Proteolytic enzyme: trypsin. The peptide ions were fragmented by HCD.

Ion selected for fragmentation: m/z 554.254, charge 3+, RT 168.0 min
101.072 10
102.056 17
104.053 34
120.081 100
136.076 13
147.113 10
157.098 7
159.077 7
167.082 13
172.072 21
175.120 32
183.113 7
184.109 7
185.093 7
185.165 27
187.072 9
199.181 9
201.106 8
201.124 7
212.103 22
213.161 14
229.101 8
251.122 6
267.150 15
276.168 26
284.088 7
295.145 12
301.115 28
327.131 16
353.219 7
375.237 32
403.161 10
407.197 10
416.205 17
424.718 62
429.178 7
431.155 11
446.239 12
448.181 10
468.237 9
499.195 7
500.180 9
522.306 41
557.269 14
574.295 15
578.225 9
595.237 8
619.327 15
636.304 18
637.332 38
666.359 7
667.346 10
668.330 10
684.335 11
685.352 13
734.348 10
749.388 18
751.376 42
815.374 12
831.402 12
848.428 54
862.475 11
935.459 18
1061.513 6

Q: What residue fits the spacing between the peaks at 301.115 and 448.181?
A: Subtraction gives 147.066, which matches the residue mass of phenylalanine (F) (147.068).

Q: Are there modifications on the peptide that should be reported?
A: None.

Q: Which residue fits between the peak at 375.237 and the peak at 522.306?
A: The residue mass of phenylalanine (F) is 147.068, which matches the gap of 147.069.

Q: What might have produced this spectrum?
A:
  NGEFFMSPNDFVTR (0.99)

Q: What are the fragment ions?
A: immonium E 102.056; immonium M 104.053; immonium F 120.081; int. SP-CO 157.098; int. GE-CO 159.077; int. SP-H2O 167.082; b2 172.072; y1 175.120; int. VT-H2O 183.113; int. PN-CO 184.109; int. SP 185.093; int. GE 187.072; int. VT 201.124; int. PN 212.103; int. FF-CO 267.150; y2 276.168; b3-NH3 284.088; int. FF 295.145; b3 301.115; int. PND 327.131; y3 375.237; y7-NH3²⁺ 416.205; y7²⁺ 424.718; b4-NH3 431.155; b4 448.181; y8²⁺ 468.237; y4 522.306; b5-NH3 578.225; y5-H2O 619.327; y5 637.332; y6-NH3 734.348; y6 751.376; y7-NH3 831.402; y7 848.428; y8 935.459

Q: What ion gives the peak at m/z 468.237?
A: The peak at m/z 468.237 is y8²⁺: the last 8 residues (SPNDFVTR), charge 2+.

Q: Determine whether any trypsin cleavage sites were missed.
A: There are none.

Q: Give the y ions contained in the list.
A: y1, y2, y3, y4, y5, y6, y7 and y8.